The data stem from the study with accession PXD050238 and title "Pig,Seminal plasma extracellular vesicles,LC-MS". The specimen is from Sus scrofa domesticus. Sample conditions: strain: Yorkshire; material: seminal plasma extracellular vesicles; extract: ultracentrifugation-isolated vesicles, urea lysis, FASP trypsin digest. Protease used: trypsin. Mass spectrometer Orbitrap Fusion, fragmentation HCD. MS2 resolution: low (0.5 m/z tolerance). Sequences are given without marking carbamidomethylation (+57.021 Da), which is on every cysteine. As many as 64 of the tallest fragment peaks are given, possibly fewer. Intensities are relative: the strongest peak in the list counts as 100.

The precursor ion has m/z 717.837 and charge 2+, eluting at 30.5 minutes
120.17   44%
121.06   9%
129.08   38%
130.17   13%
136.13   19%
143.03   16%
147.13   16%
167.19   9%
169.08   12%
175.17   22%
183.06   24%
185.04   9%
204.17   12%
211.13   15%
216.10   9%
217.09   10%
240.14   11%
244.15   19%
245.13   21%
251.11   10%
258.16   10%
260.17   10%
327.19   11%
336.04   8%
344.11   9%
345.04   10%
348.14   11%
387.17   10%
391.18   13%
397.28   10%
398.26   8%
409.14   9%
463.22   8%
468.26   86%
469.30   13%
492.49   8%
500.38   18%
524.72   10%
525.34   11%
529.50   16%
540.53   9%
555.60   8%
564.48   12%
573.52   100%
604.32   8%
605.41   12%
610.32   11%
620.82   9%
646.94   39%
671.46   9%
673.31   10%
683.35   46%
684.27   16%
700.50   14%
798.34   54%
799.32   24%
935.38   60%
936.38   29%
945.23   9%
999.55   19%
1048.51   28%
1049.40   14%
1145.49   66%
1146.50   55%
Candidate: AAFPLHDCNFSR
Chance of being right: 99%
Intensity explained: 61% | Cleavages seen: 8 of 11 | Residues whose order the peaks leave open: C8-N9, F10-S11
Fragment assignments:
Imm-F 120.17
b_2 143.03
y_1 175.17
y_2-H2O 244.15
y_2-NH3 245.13
b_4 387.17
y_3 409.14
y_7²⁺ 468.26
b_5 500.38
y_8²⁺ 524.72
y_9²⁺ 573.52
y_10²⁺ 646.94
y_5 683.35
y_5 isotope 684.27
y_6 798.34
y_6 isotope 799.32
y_7 935.38
y_7 isotope 936.38
y_8 1048.51
y_8 isotope 1049.40
y_9 1145.49
y_9 isotope 1146.50